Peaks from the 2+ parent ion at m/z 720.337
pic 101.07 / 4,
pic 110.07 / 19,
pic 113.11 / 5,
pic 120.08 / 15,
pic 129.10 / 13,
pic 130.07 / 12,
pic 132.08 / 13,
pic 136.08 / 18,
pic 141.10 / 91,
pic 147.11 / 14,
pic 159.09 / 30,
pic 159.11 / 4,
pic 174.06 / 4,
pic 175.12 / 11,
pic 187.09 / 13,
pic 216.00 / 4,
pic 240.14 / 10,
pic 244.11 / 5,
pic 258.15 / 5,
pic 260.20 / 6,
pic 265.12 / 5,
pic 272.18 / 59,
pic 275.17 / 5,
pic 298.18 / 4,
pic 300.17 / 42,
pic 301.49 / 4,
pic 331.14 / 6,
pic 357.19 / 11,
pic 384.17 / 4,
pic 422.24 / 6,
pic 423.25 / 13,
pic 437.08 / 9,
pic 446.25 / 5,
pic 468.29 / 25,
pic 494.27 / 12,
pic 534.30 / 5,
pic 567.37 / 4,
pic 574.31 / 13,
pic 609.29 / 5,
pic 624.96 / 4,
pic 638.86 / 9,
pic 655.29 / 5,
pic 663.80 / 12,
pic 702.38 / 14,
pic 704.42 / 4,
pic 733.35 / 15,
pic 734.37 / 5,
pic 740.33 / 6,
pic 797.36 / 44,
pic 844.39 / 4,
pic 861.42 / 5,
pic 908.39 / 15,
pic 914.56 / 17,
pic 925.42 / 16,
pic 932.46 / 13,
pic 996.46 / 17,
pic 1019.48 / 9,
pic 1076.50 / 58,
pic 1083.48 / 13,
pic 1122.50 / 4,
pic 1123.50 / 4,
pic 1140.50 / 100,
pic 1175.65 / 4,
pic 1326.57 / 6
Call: IWGSAQGMDSM[Oxidation]LK - 0.99
Theoretical neutral mass: 1438.6585 Da
Share of listed intensity explained: 57%
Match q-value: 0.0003
Precursor neutral mass: 1438.659 Da
Residues the ladder does not order: S10-M11
Labelled peaks:
- 1140.50: y11
- 272.18: a2
- 1076.50: y11-CH4SO
- 797.36: y7
- 300.17: b2
- 159.09: immonium W
- 996.46: y9
- 925.42: y8
- 908.39: y8-NH3
- 733.35: y7-CH4SO
- 147.11: y1
- 1083.48: y10
- 932.46: y9-CH4SO
- 129.10: y1-H2O
- 663.80: y12++
- 494.27: y4
- 357.19: b3
- 1019.48: y10-CH4SO
- 331.14: WGS internal
- 740.33: y6
- 260.20: y2
- 609.29: y5
- 244.11: WG internal
- 861.42: y8-CH4SO
- 655.29: y12-NH3++
- 101.07: immonium Q
- 1122.50: y11-H2O

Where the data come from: Sample conditions: organism: Gallus gallus; fraction: high-pH fraction 7. Digestion of the proteins employed trypsin. MS instrument: Q Exactive | fragmentation: HCD.